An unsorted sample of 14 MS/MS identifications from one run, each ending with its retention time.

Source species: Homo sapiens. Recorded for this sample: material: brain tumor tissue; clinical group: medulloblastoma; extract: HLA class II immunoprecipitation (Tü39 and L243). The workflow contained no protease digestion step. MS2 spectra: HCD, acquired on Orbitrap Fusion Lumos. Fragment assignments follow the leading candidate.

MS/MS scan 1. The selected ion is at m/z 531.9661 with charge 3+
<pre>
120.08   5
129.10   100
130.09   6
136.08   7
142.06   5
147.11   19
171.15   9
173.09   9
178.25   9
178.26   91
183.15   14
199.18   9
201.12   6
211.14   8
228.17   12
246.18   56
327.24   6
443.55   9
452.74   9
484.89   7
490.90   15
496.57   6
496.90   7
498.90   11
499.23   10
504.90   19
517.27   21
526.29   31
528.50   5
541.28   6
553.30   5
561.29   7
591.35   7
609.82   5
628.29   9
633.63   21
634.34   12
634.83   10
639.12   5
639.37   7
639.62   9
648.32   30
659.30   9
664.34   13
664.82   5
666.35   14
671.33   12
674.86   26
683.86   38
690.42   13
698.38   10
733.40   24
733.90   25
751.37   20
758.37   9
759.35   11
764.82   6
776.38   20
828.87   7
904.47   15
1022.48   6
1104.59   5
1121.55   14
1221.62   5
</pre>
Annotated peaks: y_1-H2O (129.10), y_2 (246.18), y_12++ (683.86), p-NH3+++ (526.29), y_6 (648.32), b_12++ (674.86), y_13++ iso1 (733.90), y_13++ (733.40), y_7 (776.38), y_1 (147.11), y_8 (904.47), b_12-NH3++ (666.35), b_6 (690.42), b_2 (228.17), y_7-NH3 (759.35), y_7-H2O (758.37), y_8++ (452.74), b_2-NH3 (211.14), b_5 (591.35), y_5 (561.29), imm(Y) (136.08), y_1-NH3 (130.09), b_3 (327.24), int. TV (201.12), y_10 (1104.59)
Leading candidate: KVVYTVKQSAEDVK, secure, 99%
Elution time: 26.4 minutes

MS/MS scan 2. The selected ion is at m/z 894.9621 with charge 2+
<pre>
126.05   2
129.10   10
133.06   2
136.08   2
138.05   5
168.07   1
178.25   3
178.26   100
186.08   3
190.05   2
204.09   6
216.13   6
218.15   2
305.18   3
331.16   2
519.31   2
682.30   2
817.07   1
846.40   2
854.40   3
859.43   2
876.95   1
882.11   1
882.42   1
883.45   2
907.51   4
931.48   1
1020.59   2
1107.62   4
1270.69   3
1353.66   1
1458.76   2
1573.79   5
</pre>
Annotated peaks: b_2 (216.13), y_15 (1573.79), y_11 (1107.62), y_9 (907.51), y_12 (1270.69), y_3 (305.18), y_2 (218.15), b_6 (682.30), b_3 (331.16), imm(Y) (136.08), y_10 (1020.59), y_14 (1458.76), y_5 (519.31), b_13-H2O (1353.66), b_8 (882.42)
Leading candidate: SKDSTYSLSSTLTLSKA, secure, 99%
Elution time: 51.2 minutes

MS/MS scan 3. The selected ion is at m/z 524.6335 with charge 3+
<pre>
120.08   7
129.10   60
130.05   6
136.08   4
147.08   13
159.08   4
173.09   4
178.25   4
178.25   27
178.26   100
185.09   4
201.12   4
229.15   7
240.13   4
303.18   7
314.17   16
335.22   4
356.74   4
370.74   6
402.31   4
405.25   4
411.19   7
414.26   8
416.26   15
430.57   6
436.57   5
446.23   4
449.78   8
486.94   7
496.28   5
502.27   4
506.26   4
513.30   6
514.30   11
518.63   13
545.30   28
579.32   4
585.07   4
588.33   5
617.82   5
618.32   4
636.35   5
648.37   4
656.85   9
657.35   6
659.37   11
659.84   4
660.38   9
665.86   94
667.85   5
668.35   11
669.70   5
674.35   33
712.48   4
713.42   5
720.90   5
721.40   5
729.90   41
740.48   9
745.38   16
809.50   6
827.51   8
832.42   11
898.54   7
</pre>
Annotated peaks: y_12++ (665.86), y_13++ (729.90), y_5 (674.35), y_4 (545.30), y_6 (745.38), y_3 (416.26), y_1 (147.08), p-H2O+++ (518.63), b_10++ (514.30), y_7 (832.42), y_12-H2O++ (656.85), b_7 (740.48), b_8 (827.51), b_9++ (449.78), b_8++ (414.26), y_2 (303.18), y_13+++ (486.94), b_9 (898.54), b_8-H2O (809.50), y_12-NH3++ (657.35), y_1-NH3 (130.05), b_7++ (370.74), y_13-NH3++ (721.40), b_13++ (713.42), y_13-H2O++ (720.90), b_6++ (335.22), int. SA (159.08), int. IS (201.12), a_7 (712.48), b_8-H2O++ (405.25)
Leading candidate: LKARISASAEELRQ, secure, 99%
Elution time: 32.3 minutes

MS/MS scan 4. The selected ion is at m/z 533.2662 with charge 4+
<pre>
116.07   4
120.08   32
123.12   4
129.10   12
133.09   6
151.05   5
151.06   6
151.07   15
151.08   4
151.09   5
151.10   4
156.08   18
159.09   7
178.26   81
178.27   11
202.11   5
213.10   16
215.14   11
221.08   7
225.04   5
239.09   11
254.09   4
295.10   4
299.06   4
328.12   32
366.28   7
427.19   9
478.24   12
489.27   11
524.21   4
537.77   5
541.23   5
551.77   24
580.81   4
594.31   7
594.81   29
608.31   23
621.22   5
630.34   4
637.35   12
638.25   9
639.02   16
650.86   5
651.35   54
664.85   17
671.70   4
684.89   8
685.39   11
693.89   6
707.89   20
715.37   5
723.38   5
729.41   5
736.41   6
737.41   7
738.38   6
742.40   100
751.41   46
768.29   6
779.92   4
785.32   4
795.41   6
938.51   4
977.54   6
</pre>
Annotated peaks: imm(F) (120.08), y_3 (328.12), b_9++ (551.77), b_10++ (608.31), y_1 (156.08), b_11++ (664.85), y_2 (213.10), b_8++ (478.24), y_4 (427.19), y_6-NH3 (638.25), b_12++ (738.38), b_13++ (795.41), y_5 (541.23), y_5-NH3 (524.21), y_7-NH3 (785.32)
Leading candidate: VDDKVNFHFILFNNVDGH, secure, 99%
Elution time: 70.0 minutes

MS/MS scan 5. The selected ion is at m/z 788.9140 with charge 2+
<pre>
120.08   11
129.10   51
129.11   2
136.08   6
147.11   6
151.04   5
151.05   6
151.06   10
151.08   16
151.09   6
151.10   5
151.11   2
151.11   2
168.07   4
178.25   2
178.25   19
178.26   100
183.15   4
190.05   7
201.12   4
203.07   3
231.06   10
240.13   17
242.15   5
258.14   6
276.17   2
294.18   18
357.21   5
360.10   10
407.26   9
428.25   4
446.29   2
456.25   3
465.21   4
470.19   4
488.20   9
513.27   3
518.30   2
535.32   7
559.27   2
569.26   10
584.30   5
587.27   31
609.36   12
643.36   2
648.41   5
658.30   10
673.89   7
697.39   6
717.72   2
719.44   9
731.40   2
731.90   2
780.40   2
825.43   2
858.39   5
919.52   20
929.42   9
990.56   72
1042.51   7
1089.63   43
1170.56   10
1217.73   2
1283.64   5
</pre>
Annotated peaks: y_9 (990.56), y_1-H2O (129.10), y_10 (1089.63), b_5 (587.27), y_8 (919.52), y_2 (294.18), int. EK-H2O (240.13), y_11++ (609.36), imm(F) (120.08), b_5-H2O (569.26), b_11 (1170.56), b_3 (360.10), b_6 (658.30), b_2 (231.06), b_4 (488.20), y_3 (407.26), b_9 (929.42), y_6 (719.44), y_4 (535.32), y_12++ (673.89), b_10 (1042.51), int. EK (258.14), y_1 (147.11), y_5 (648.41), b_12 (1283.64), b_8 (858.39), int. EKV (357.21), int. LQ (242.15), int. EKVA (428.25), b_4-H2O (470.19), b_9++ (465.21), a_2 (203.07), y_11 (1217.73), p-NH3++ (780.40), a_5 (559.27), y_13++ iso1 (731.90), y_2-H2O (276.17), y_13++ (731.40), y_4-NH3 (518.30)
Leading candidate: DDEKVAEAALQIFK, secure, 99%
Elution time: 70.2 minutes

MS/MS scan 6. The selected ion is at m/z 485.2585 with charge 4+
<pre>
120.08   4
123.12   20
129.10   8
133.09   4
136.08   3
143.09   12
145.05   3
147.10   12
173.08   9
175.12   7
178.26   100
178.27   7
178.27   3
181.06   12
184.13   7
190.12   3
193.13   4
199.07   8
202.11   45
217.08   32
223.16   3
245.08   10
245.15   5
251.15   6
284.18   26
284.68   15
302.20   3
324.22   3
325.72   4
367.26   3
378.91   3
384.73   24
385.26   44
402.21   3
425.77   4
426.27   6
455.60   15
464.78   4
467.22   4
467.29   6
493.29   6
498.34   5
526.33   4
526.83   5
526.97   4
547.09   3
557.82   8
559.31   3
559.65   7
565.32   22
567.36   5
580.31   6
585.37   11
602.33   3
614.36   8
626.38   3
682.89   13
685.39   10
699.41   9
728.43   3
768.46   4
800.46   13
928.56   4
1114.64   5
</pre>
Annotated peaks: y_3 (385.26), a_2 (217.08), y_5-H2O++ (284.18), y_14+++ (565.32), y_11+++ (455.60), y_11++ (682.89), y_7 (800.46), y_5 (585.37), b_2 (245.08), y_6 (699.41), y_10++ (614.36), y_9++ (557.82), y_1 (175.12), y_12+++ (493.29), y_9 (1114.64), y_5-H2O (567.36), y_4 (498.34), y_8++ (464.78), int. DTIH (467.22), y_3++ (193.13), y_8 (928.56), y_13+++ (526.97)
Leading candidate: DEDTIHIWKTNSLPLR, secure, 99%
Elution time: 58.2 minutes

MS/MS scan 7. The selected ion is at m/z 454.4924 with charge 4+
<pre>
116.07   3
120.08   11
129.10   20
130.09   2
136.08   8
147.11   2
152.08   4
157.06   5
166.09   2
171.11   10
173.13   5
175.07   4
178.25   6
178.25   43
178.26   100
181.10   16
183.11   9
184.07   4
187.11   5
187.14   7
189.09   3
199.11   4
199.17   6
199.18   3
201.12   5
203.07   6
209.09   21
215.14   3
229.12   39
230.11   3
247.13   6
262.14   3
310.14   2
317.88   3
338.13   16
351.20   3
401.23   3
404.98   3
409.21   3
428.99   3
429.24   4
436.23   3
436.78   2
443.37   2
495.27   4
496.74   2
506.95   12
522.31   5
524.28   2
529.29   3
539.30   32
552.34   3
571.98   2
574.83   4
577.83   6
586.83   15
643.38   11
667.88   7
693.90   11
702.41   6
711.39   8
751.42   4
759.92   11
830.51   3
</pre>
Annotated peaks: b_2-H2O (209.09), y_1-H2O (129.10), y_10++ (586.83), y_11++ (643.38), y_12++ (693.90), y_10-H2O++ (577.83), y_6 (702.41), y_9++ (522.31), a_2 (199.11), y_13++ (751.42), y_2 (262.14), y_7 (830.51), y_1-NH3 (130.09), y_1 (147.11)
Leading candidate: EPSDTIENVKAKIQDK, secure, 99%
Elution time: 41.0 minutes

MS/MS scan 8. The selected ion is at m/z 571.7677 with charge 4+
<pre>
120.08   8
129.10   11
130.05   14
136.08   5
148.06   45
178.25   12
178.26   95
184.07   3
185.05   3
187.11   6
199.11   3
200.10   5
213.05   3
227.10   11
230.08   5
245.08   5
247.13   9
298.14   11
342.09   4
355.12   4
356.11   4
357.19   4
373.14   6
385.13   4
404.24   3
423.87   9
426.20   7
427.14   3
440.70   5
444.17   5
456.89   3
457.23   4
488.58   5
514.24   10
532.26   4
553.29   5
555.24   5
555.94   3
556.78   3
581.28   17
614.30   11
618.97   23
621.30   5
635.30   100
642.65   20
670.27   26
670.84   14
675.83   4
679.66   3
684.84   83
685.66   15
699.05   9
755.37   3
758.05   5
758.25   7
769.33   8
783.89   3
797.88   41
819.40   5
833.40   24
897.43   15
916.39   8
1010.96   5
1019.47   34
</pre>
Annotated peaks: b_10++ (635.30), b_11++ (684.84), y_1 (148.06), b_13++ (797.88), b_17++ (1019.47), int. PEAQED (670.27), b_14++ (833.40), b_15++ (897.43), y_1-H2O (130.05), int. PEA (298.14), b_5 (614.30), int. PE (227.10), b_8++ (514.24), b_10+++ (423.87), y_2 (247.13), y_8 (916.39), imm(F) (120.08), int. PEAQ (426.20), int. QED (373.14), int. AQED (444.17), int. AQ (200.10), int. ED (245.08), int. PEAQE (555.24), b_7++ (440.70), b_13+++ (532.26), b_11+++ iso1 (457.23), b_11-H2O++ (675.83), int. QED-H2O (355.12), int. PE-CO (199.11), b_11+++ (456.89), b_14+++ (555.94)
Leading candidate: RREGDHEFLEVPEAQEDVE, secure, 99%
Elution time: 49.0 minutes

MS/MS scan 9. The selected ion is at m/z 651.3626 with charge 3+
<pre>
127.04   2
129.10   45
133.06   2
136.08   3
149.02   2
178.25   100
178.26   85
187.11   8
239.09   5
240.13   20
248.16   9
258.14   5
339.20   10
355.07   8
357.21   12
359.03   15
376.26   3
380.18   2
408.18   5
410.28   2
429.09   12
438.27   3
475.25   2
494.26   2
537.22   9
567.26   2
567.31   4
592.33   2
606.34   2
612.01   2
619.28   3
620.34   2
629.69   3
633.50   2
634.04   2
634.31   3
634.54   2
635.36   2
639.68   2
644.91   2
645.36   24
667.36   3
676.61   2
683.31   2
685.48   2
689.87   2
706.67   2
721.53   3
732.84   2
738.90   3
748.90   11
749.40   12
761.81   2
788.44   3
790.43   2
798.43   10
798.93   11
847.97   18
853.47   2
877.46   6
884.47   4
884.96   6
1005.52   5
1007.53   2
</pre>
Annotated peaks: p-H2O+++ (645.36), b_2-H2O (240.13), y_15++ (847.97), y_13++ iso1 (749.40), b_3 (357.21), y_14++ iso1 (798.93), y_13++ (748.90), y_14++ (798.43), b_3-H2O (339.20), y_2 (248.16), y_8 (877.46), y_9 (1005.52), b_2 (258.14), y_10++ (567.31), b_4-H2O (438.27), imm(Y) (136.08), y_12++ (667.36), y_3 (376.26), y_7 (790.43), y_9-H2O++ (494.26)
Leading candidate: EKVVYTVKQSAEDVKKT, secure, 99%
Elution time: 29.6 minutes

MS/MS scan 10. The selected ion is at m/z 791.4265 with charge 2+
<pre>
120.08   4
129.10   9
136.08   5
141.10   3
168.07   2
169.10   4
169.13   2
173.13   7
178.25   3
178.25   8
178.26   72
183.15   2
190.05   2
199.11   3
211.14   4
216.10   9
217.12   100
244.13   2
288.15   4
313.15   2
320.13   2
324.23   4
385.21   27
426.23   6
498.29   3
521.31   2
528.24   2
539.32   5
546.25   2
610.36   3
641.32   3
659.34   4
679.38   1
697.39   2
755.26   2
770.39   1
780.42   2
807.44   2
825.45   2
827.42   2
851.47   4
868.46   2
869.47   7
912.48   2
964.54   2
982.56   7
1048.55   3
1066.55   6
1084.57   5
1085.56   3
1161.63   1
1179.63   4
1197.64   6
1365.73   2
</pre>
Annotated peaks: y_2 (217.12), y_4 (385.21), b_2 (216.10), b_12 (1197.64), b_11-H2O (1066.55), b_4 (426.23), b_11 (1084.57), b_5 (539.32), int. PL (211.14), int. PA (169.10), int. PLI (324.23), y_3 (288.15), b_12-H2O (1179.63), y_5 (498.29), int. PLIGTQ (610.36), int. PA-CO (141.10), y_2-H2O (199.11), b_8-H2O (807.44), int. PL-CO (183.15), b_8 (825.45), b_5-H2O (521.31), b_3 (313.15), b_7 (697.39), b_9 (912.48), b_14 (1365.73), b_7-H2O (679.38)
Leading candidate: SQPLIGTQSTAIPAPT, secure, 99%
Elution time: 62.9 minutes

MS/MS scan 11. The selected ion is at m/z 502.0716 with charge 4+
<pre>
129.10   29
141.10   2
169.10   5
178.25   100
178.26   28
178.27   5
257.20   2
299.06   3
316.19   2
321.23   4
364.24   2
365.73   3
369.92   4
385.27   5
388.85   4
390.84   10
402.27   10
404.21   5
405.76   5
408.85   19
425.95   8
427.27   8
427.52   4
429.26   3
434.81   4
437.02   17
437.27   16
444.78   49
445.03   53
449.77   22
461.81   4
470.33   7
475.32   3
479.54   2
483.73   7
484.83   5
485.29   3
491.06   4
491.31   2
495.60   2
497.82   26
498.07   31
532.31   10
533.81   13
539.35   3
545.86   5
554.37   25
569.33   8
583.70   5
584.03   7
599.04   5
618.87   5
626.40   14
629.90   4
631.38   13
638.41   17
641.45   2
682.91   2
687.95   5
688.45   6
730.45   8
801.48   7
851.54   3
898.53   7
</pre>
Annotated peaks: p-NH3++++ iso1 (498.07), b_2++ (129.10), p-NH3++++ (497.82), b_11++ (554.37), y_8++ (449.77), b_13++ (638.41), y_18+++ (626.40), y_5 (631.38), y_10++ (533.81), y_4 (532.31), b_12+++ (402.27), y_11++ (569.33), y_6 (730.45), b_13+++ (425.95), y_17+++ iso1 (584.03), y_8 (898.53), y_7 (801.48), b_9++ (470.33), b_14++ iso1 (688.45), int. AP (169.10), y_17+++ (583.70), b_7++ (385.27), b_14++ (687.95), b_11-NH3++ (545.86), y_12++ (618.87), y_3 (404.21), b_13-NH3++ (629.90), b_9-NH3++ (461.81), b_11+++ (369.92), b_8++ (434.81), b_6++ (321.23), y_6++ (365.73), y_9++ (485.29), b_6 (641.45), y_13++ (682.91), b_2 (257.20), y_5++ (316.19), int. AP-CO (141.10)
Leading candidate: KKAKGKKVAPAPAVVKKQE, secure, 99%
Elution time: 12.9 minutes

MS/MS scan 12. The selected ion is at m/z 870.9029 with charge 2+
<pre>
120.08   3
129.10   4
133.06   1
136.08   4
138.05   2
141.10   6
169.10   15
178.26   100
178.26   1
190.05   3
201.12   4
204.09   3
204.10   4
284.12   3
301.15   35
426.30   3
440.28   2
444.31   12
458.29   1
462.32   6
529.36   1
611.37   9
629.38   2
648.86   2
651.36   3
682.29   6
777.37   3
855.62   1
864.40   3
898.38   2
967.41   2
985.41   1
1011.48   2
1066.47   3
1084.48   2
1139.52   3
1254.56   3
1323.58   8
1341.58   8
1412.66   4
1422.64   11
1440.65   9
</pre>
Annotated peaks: y_3 (301.15), b_13-H2O (1422.64), b_13 (1440.65), b_12-H2O (1323.58), b_12 (1341.58), y_2 (204.10), a_13 (1412.66), a_2 (201.12), b_11 (1254.56), imm(F) (120.08), y_3-NH3 (284.12), b_7 (864.40), b_6 (777.37), b_10 (1139.52), y_11-NH3 (1084.48), b_8 (1011.48), y_1 (133.06)
Leading candidate: DLQPWHSFGADSVPAN, secure, 99%
Elution time: 66.0 minutes

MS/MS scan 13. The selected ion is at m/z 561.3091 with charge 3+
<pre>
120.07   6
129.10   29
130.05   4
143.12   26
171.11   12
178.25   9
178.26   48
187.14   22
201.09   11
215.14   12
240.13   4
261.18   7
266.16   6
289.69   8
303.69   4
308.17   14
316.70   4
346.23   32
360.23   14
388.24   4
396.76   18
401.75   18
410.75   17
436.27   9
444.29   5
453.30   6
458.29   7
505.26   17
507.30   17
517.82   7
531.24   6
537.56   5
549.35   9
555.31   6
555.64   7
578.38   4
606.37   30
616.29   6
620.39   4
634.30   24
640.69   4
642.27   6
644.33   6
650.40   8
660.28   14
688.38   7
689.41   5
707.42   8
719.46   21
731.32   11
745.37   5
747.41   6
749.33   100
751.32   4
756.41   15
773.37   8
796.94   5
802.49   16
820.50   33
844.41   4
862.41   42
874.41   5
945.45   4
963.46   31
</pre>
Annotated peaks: y_7 (749.33), y_8 (862.41), b_8 (820.50), y_9 (963.46), b_6 (606.37), a_2 (143.12), y_6 (634.30), int. LT-CO (187.14), b_7 (719.46), b_8-H2O++ (401.75), b_5 (507.30), b_8++ (410.75), y_5 (505.26), b_8-H2O (802.49), y_14++ (756.41), b_7++ (360.23), b_3 (308.17), int. LT (215.14), b_2 (171.11), y_2-H2O (201.09), y_7-H2O (731.32), b_4 (436.27), p-H2O+++ iso1 (555.64), b_9-H2O++ (458.29), y_6-H2O (616.29), int. HK (266.16), y_14-H2O++ (747.41), p-H2O+++ (555.31), b_15++ (796.94), y_9-H2O (945.45), a_6 (578.38), y_8-H2O (844.41), b_6++ (303.69)
Leading candidate: AVHKAVLTIDEKGTEA, secure, 99%
Elution time: 31.4 minutes

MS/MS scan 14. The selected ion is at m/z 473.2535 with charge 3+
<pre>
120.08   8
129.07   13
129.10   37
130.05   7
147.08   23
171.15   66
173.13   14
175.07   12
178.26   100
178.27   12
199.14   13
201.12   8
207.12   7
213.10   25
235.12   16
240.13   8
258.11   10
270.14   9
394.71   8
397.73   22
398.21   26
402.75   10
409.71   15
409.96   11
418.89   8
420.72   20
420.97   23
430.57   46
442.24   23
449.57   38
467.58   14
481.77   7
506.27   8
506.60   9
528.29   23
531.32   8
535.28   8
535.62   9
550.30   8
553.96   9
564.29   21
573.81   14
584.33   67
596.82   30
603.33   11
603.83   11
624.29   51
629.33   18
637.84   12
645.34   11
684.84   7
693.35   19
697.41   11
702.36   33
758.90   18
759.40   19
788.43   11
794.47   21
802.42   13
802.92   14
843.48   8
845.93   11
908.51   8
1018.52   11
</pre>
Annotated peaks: y_5 (584.33), b_6 (624.29), y_11+++ (430.57), y_12+++ (449.57), y_10++ (596.82), y_10+++ (398.21), y_2 (213.10), y_9++ (528.29), y_7++ (397.73), y_7 (794.47), p-NH3+++ (467.58), b_2 (129.07), y_11++ (645.34), b_11++ iso1 (603.83), b_11++ (603.33), y_6 (697.41), imm(F) (120.08), y_8 (908.51)
Leading candidate: AGPHFNPLSRKHG, secure, 99%
Elution time: 23.3 minutes